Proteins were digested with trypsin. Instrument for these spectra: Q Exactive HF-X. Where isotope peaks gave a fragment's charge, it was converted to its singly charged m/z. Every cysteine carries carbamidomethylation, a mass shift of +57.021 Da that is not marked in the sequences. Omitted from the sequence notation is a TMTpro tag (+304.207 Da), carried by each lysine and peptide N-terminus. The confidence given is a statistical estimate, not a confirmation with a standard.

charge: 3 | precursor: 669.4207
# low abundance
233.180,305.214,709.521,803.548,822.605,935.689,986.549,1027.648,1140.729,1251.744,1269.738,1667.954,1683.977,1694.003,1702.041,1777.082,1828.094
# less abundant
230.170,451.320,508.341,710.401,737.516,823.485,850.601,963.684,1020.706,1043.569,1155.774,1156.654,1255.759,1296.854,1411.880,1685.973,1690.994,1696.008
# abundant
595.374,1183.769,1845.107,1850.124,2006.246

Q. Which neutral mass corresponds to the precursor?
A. (m/z − 1.00728) × 3 = 2005.240 Da.

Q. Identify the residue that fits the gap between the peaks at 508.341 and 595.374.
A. Observed 87.033, residue mass 87.032, matched to serine (S).

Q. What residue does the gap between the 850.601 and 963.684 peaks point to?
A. Observed 113.083, residue mass 113.084, matched to leucine or isoleucine (L/I).

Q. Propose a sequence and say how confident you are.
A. KILGYIDSGK
Match probability: 0.99

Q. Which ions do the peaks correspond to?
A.
m/z 451.320: y1
m/z 508.341: y2
m/z 595.374: y3
m/z 710.401: y4
m/z 823.485: y5
m/z 986.549: y6
m/z 1043.569: y7
m/z 1156.654: y8
m/z 1269.738: y9
m/z 737.516: b1
m/z 850.601: b2
m/z 963.684: b3
m/z 1020.706: b4
m/z 1183.769: b5
m/z 1296.854: b6
m/z 1411.880: b7
m/z 709.521: a1
m/z 822.605: a2
m/z 935.689: a3
m/z 1155.774: a5
m/z 2006.246: precursor
m/z 305.214: cleaved tag